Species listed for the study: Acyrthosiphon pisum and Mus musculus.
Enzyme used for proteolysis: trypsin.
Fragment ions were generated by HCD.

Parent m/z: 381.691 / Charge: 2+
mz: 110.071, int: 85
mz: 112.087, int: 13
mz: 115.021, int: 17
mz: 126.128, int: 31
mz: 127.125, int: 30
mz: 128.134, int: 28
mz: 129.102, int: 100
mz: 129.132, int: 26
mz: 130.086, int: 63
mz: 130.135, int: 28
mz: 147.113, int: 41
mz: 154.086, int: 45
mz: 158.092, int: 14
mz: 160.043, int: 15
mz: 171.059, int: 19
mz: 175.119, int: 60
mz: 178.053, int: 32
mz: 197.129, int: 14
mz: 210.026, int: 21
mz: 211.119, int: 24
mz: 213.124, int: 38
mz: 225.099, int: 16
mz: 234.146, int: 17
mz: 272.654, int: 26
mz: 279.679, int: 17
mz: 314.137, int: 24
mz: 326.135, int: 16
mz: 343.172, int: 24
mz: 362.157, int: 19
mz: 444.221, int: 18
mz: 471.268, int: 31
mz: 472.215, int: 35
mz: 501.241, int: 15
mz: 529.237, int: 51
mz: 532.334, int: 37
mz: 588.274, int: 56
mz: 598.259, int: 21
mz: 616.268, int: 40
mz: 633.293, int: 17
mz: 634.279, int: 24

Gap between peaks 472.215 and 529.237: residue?
For a gap of 57.022, the match is glycine (G), with residue mass 57.021.

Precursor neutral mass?
761.367 Da, found by subtracting 1.00728 from the m/z and multiplying the difference by 2.

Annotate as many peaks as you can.
112.087 [immonium R-NH3] | 129.102 [y(1)-H2O] | 130.086 [y(1)-NH3] | 147.113 [y(1)] | 211.119 [b(2)-NH3] | 234.146 [y(2)] | 343.172 [b(3)] | 444.221 [a(4)] | 472.215 [b(4)] | 501.241 [a(5)] | 529.237 [b(5)] | 588.274 [a(6)] | 598.259 [b(6)-H2O] | 616.268 [b(6)]

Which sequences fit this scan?
ARDEGSK
Probability correct: 95%

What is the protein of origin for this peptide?
ADP/ATP translocase 2 (Slc25a5, P51881, Mus musculus), residues 262 to 268.

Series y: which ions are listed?
y1 and y2.